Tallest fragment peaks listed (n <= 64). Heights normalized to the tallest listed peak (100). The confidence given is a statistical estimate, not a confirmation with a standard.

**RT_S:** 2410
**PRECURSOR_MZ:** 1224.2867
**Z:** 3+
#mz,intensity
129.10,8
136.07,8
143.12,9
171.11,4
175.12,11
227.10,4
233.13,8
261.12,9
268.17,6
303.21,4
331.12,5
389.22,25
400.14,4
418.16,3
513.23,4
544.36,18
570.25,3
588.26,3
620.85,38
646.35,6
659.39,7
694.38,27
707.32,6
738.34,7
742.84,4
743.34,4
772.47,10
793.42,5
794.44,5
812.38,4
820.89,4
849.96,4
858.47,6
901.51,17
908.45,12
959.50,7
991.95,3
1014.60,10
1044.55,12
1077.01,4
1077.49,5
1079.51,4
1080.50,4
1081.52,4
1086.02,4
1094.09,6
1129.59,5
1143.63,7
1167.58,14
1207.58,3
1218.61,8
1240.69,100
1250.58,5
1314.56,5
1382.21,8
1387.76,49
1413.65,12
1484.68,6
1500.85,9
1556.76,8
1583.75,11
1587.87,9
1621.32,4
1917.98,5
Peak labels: Y immonium = 136.07; a2 = 143.12; b2 = 171.11; y1 = 175.12; int. PE = 227.10; int. PY-CO = 233.13; int. PY = 261.12; b3 = 268.17; y2 = 303.21; int. SDQ = 331.12; int. PYK = 389.22; int. SDQS = 418.16; y4 = 544.36; y10(2+) = 620.85; b6 = 646.35; y5 = 659.39; y11(2+) = 694.38; b13(2+) = 707.32; int. PYKSFD = 738.34; b14(2+) = 742.84; b14(2+) isotope = 743.34; y6 = 772.47; b7 = 793.42; y13(2+) = 794.44; b16-NH3(2+) = 812.38; b16(2+) = 820.89; y14-NH3(2+) = 849.96; y14(2+) = 858.47; y7 = 901.51; b8 = 908.45; y16(2+) = 959.50; y8 = 1014.60; y18(2+) = 1044.55; b21-H2O(2+) = 1077.01; b21-NH3(2+) = 1077.49; b10 = 1079.51; y19(2+) = 1094.09; y9 = 1143.63; y31(3+) = 1167.58; p-NH3(3+) = 1218.61; y10 = 1240.69; b12 = 1250.58; y25(2+) = 1382.21; y11 = 1387.76; b13 = 1413.65; b14 = 1484.68; y12 = 1500.85; y28(2+) = 1556.76; b15 = 1583.75; y13 = 1587.87; y16 = 1917.98
Candidates, best first:
- GLPYKSFDGNGNYAVGISDQSIFPEIELDQIKR | 0.99
PTMs: none; Molecular formula: C165H252N42O53; Theoretical neutral mass: 3669.8315 Da; Mass error: +1.8 ppm; Share of listed intensity explained: 91%; Protein match: Large ribosomal subunit protein uL5 (rplE, B2UQM3); Taxon: Akkermansia muciniphila; Observed mass: 3669.838 Da; Order not shown by the fragments: G1-L2, Y4-K5, G9-N10, G11-N12, S18-D19, Q30-I31

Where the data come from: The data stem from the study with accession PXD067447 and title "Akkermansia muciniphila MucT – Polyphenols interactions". Organism(s): Akkermansia muciniphila ATCC BAA-835. Sample details: strain: MucT (ATCC BAA-835); material: cells; medium: basal medium; treatment: vehicle control; time: 21 h. Digestion was done with trypsin. Setup: Orbitrap Exploris 480, HCD.